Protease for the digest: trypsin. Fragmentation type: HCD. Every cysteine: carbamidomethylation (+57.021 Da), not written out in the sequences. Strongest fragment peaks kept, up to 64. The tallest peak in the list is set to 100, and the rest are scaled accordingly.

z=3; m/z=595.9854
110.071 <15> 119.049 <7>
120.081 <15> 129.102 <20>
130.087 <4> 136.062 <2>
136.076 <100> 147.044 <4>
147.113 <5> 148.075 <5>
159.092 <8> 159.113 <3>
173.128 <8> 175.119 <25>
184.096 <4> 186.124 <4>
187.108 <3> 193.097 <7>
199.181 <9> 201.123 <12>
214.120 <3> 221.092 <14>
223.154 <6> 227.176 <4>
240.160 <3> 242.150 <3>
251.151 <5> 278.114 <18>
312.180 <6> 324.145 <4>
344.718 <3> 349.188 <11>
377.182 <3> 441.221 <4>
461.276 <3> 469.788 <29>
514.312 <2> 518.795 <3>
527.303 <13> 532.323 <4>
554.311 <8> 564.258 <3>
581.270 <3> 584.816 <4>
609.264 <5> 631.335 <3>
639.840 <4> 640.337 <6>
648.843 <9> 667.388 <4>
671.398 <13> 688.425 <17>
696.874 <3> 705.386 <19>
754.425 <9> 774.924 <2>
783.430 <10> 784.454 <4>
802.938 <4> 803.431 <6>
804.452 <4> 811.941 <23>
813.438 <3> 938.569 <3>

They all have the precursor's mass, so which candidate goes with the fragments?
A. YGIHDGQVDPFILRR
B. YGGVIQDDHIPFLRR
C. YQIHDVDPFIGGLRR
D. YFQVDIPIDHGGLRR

It is B, YGGVIQDDHIPFLRR.

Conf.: 0.99
Peak labels: {"imm H": 110.071, "imm F": 120.081, "imm Y": 136.076, "y(1)": 175.119, "a(2)": 193.097, "internal-GGV": 214.120, "b(2)": 221.092, "internal-HI-CO": 223.154, "internal-IQ": 242.150, "internal-HI": 251.151, "b(3)": 278.114, "y(5)++": 344.718, "a(4)": 349.188, "b(4)": 377.182, "y(7)-NH3++": 461.276, "y(7)++": 469.788, "internal-PFLR": 514.312, "y(8)++": 527.303, "y(9)++": 584.816, "y(10)-H2O++": 639.840, "y(10)-NH3++": 640.337, "y(10)++": 648.843, "y(5)-NH3": 671.398, "y(5)": 688.425, "y(11)-NH3++": 696.874, "y(11)++": 705.386, "y(13)-NH3++": 774.924, "y(13)++": 783.430, "y(14)-H2O++": 802.938, "y(14)-NH3++": 803.431, "y(14)++": 811.941, "y(7)": 938.569}